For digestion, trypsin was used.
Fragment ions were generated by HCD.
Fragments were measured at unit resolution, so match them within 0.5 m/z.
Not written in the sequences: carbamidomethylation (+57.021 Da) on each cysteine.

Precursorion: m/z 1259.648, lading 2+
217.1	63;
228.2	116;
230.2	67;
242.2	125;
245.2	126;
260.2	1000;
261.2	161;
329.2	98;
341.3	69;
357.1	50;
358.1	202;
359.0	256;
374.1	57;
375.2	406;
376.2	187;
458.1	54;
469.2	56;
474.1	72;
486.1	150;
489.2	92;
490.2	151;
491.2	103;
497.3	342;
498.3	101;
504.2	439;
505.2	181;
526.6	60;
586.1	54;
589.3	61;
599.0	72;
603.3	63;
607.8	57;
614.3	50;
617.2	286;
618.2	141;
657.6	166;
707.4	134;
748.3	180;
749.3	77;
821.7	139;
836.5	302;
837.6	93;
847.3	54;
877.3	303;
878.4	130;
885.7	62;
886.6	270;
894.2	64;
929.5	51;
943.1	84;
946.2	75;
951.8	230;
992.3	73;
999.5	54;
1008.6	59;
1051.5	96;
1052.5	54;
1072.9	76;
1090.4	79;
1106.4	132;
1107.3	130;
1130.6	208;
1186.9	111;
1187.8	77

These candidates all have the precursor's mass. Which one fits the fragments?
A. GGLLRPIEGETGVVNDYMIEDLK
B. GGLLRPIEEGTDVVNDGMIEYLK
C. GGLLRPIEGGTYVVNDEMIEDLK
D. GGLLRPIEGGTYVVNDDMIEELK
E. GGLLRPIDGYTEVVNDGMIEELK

C, that is, GGLLRPIEGGTYVVNDEMIEDLK.

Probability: 0.99
Ion assignments: {"y2": 260.2, "y4": 504.2, "y3": 375.2, "b5": 497.3, "y7": 877.3, "b8": 836.5, "y5": 617.2, "y3-NH3": 358.1, "y4 13C": 505.2, "y6": 748.3, "y4-H2O": 486.1, "y5 13C": 618.2, "b7": 707.4, "y9": 1106.4, "y7 13C": 878.4, "y2-H2O": 242.2, "b5 13C": 498.3, "b11": 1051.5, "b8 13C": 837.6, "y6 13C": 749.3, "y8": 992.3, "b4": 341.3, "b12²⁺": 607.8, "a5": 469.2, "b11 13C": 1052.5, "y3-H2O": 357.1}